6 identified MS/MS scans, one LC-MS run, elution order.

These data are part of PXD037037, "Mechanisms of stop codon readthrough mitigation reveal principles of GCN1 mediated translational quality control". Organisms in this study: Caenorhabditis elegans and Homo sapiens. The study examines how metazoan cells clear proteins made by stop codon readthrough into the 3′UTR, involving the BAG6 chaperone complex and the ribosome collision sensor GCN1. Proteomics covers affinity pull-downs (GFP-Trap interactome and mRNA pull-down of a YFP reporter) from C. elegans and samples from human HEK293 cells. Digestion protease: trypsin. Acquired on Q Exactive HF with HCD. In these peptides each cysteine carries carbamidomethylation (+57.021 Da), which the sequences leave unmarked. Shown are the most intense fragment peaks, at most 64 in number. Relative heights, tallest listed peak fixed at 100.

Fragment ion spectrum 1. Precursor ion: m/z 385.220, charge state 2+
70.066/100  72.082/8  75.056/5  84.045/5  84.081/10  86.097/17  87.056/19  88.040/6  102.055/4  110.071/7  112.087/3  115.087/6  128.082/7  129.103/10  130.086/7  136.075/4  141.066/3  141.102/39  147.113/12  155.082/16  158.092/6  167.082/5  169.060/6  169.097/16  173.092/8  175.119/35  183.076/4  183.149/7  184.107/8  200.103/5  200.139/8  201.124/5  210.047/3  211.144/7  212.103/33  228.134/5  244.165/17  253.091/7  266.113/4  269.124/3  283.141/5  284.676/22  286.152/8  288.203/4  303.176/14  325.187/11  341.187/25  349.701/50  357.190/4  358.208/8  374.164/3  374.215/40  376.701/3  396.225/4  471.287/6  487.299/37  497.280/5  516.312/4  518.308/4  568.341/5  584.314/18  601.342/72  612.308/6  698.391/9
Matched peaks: Imm-P 70.066; Imm-Q-NH3 84.045; Imm-L/I 86.097; Imm-N 87.056; Imm-R-NH3 112.087; a2 141.102; y1-NH3 158.092; b2 169.097; y1 175.119; internal PN-CO 184.107; internal AQ 200.103; internal NL-CO 200.139; internal PN 212.103; internal NL 228.134; b3-NH3 266.113; b3 283.141; y2-NH3 286.152; y2 303.176; internal PNL 325.187; y6-NH3²⁺ 341.187; y6²⁺ 349.701; y3-NH3 357.190; y3 374.215; precursor-NH3²⁺ 376.701; b4 396.225; y4 487.299; y5-NH3 584.314; y5 601.342; y6 698.391
Leading candidate: APNLAQR
ID confidence: 0.99
Other contenders: nothing close
Explained intensity: 71%
Stretches of unproven order: none

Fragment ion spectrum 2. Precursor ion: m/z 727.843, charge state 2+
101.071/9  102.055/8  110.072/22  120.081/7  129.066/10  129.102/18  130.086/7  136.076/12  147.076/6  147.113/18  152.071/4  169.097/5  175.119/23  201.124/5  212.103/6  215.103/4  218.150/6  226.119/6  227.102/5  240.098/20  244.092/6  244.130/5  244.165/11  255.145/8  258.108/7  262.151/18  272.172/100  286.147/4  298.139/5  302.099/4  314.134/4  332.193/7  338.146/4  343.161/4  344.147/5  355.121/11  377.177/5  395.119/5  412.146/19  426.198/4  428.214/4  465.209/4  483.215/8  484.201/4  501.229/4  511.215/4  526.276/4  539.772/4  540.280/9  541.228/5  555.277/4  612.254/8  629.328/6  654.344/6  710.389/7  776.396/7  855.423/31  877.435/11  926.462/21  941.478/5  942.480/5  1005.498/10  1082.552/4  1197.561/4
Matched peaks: Imm-Q 101.071; a1 102.055; y1-H2O 129.102; y1-NH3 130.086; y1 147.113; b2-H2O 240.098; y2 244.165; b2 258.108; internal APE 298.139; internal DGVA 343.161; b3-H2O 355.121; b4-H2O 412.146; internal PEAQ 426.198; y8²⁺ 428.214; b5-H2O 511.215; y5-H2O 540.280; internal PEAQD 541.228; y6 629.328; y8 855.423; y9 926.462; y11 1082.552; y12 1197.561
Leading candidate: EQDGVAPEAQDAPK
ID confidence: 0.99
Other contenders: nothing close
Explained intensity: 37%
Stretches of unproven order: E1-Q2, G4-V5, P7-E8, A9-A12

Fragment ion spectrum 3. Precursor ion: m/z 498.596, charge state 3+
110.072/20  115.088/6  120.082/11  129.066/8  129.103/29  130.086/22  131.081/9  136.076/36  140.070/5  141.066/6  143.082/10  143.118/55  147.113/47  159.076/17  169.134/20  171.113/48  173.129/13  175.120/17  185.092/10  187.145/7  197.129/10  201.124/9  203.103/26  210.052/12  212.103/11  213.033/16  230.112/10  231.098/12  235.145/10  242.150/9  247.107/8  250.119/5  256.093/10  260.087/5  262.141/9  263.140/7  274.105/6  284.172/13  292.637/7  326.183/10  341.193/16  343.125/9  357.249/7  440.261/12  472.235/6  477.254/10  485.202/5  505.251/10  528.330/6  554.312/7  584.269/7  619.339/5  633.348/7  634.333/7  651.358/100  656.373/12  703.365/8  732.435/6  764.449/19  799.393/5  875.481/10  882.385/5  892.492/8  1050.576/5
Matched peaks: Imm-H 110.072; internal AA-CO 115.088; y1-H2O 129.103; y1-NH3 130.086; internal AS-CO 131.081; internal AS-H2O 141.066; internal AA 143.082; a2 143.118; y1 147.113; internal AS 159.076; b2 171.113; internal PN 212.103; internal TQ 230.112; b3 242.150; internal ASD-H2O 256.093; internal SDG 260.087; internal ASD 274.105; y2 284.172; y6²⁺ 326.183; y3 341.193; y4 440.261; internal PNVGH 505.251; y5 554.312; b7-H2O 584.269; y6-NH3 634.333; y6 651.358; y7 764.449; y8-NH3 875.481; y8 892.492; y10 1050.576
Leading candidate: VAASDGTQLPNVGHK
ID confidence: 0.99
Other contenders: nothing close
Explained intensity: 61%
Stretches of unproven order: V1-A2, S4-D5, G6-T7

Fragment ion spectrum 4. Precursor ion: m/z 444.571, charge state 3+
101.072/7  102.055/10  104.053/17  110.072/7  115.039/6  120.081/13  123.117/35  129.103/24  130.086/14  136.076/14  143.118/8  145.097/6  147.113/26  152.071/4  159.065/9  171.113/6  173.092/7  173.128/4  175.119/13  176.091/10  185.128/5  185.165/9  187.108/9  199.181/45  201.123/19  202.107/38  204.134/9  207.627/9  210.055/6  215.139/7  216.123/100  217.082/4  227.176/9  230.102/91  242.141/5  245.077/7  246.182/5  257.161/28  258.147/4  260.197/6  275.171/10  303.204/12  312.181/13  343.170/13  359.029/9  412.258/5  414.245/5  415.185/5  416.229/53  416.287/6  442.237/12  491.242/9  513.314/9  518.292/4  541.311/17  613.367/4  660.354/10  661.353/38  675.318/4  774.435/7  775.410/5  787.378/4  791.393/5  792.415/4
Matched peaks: Imm-E 102.055; Imm-M 104.053; y1-H2O 129.103; y1-NH3 130.086; y1 147.113; y2 246.182; y3 303.204; b3 343.170; a4 414.245; y4 416.287; b4 442.237; a5 513.314; b5 541.311; y6 660.354; b7 787.378; y7 791.393
Leading candidate: ADRVVMDEIGVK
ID confidence: 0.99
Other contenders: nothing close
Explained intensity: 21%
Stretches of unproven order: A1-R3

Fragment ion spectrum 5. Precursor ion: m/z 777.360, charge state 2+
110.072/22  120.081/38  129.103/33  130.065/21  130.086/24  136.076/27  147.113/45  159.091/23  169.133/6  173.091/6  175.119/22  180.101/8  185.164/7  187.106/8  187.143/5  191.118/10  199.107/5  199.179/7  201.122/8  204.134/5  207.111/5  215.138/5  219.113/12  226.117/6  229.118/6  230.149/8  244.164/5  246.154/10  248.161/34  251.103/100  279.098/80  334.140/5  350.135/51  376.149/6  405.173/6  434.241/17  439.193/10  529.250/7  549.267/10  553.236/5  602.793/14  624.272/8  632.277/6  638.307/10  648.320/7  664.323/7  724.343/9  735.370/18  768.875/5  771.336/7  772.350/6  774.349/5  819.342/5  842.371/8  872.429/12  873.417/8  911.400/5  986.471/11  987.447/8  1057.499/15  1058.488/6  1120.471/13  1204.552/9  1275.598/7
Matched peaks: Imm-H 110.072; Imm-F 120.081; y1-H2O 129.103; y1-NH3 130.086; Imm-Y 136.076; y1 147.113; Imm-W 159.091; internal SV 187.106; internal AF-CO 191.118; internal AF 219.113; y2-H2O 230.149; y2 248.161; a2 251.103; b2 279.098; b3 350.135; y3 434.241; internal HSVD 439.193; y4 549.267; y10²⁺ 602.793; y11²⁺ 638.307; y6 735.370; b7 819.342; y7 872.429; y8 986.471; y9 1057.499; b10 1120.471
Leading candidate: DYAFANHSVDWTK
ID confidence: 0.99
Other contenders: nothing close
Explained intensity: 70%
Stretches of unproven order: D1-Y2, S8-V9

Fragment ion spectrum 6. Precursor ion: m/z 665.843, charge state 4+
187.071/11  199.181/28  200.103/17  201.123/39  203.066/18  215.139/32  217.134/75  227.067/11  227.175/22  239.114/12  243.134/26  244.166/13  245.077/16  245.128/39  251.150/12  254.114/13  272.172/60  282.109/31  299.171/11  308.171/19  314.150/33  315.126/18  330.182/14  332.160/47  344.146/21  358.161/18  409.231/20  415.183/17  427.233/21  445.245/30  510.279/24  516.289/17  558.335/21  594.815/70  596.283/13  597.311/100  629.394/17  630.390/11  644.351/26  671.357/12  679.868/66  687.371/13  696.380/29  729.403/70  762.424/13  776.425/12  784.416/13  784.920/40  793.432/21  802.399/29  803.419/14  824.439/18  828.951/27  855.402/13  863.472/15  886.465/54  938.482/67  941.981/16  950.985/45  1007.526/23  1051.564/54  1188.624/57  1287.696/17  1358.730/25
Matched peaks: internal DA 187.071; internal LL-CO 199.181; internal AQ 200.103; internal SL 201.123; b2 203.066; internal LE-CO 215.139; internal PF-CO 217.134; internal ED-H2O 227.067; internal LL 227.175; internal TH 239.114; internal LE 243.134; internal ED 245.077; internal PF 245.128; internal HL 251.150; y2 272.172; b3-H2O 282.109; internal AQV 299.171; internal AVH 308.171; internal SPF-H2O 314.150; internal SPF 332.160; internal LED 358.161; y3 409.231; internal PFSL 445.245; y4 510.279; y10²⁺ 594.815; y5 597.311; y11²⁺ 644.351; y12-NH3²⁺ 671.357; y12²⁺ 679.868; internal PFSLLE 687.371; y6 696.380; y13²⁺ 729.403; y14-NH3²⁺ 784.920; y14²⁺ 793.432; y7 824.439; y15²⁺ 828.951; y16²⁺ 886.465; y8 938.482; y17-H2O²⁺ 941.981; y17²⁺ 950.985; y18²⁺ 1007.526; y9 1051.564; y10 1188.624; y11 1287.696; y12 1358.730
Leading candidate: DSPFSLLEDAQVAVHLNQVSTHPR
ID confidence: 0.99
Other contenders: nothing close
Explained intensity: 83%
Stretches of unproven order: D1-S2, P3-L6, P23-R24